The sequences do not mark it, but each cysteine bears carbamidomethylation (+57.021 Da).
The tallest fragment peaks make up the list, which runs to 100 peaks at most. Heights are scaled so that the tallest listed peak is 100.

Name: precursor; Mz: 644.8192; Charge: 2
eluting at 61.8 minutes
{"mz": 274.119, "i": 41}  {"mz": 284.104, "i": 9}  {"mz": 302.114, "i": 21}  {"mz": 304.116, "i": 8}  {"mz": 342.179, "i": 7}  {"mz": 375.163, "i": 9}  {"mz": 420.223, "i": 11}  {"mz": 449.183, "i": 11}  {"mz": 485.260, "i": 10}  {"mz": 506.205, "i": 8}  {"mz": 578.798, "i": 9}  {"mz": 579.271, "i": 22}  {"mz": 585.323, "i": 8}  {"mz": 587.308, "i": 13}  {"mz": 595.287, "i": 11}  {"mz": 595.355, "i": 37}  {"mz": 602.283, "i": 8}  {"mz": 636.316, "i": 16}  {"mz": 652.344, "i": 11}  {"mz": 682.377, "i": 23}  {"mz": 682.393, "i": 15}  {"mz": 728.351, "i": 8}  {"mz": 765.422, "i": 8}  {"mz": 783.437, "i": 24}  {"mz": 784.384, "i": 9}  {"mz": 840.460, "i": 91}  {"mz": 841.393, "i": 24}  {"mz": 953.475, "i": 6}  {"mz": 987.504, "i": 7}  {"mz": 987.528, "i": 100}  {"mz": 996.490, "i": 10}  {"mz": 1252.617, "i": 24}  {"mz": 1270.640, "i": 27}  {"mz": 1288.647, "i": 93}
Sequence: DWFGTSPLTHK 0.99
Modified residues: none
Calculated monoisotopic mass: 1287.6248 Da
Explained intensity: 54%
Bonds covered: 6 of 10
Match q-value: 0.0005
Neutral mass: 1287.624 Da
Order taken from the database: P7-K11
Peak identities: a(2) 274.119 | b(2)-H2O 284.104 | b(2) 302.114 | b(3) 449.183 | y(9)-H2O++ 485.260 | b(4) 506.205 | y(10)-NH3++ 578.798 | y(10)++ 587.308 | y(5) 595.355 | y(6) 682.393 | y(7)-H2O 765.422 | y(7) 783.437 | y(8) 840.460 | y(9) 987.528

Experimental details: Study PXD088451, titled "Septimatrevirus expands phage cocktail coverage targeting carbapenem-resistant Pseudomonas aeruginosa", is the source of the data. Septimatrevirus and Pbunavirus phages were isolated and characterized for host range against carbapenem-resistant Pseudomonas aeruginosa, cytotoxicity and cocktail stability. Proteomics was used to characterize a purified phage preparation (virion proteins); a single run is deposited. Protease for the digest: trypsin. Instrument: timsTOF HT.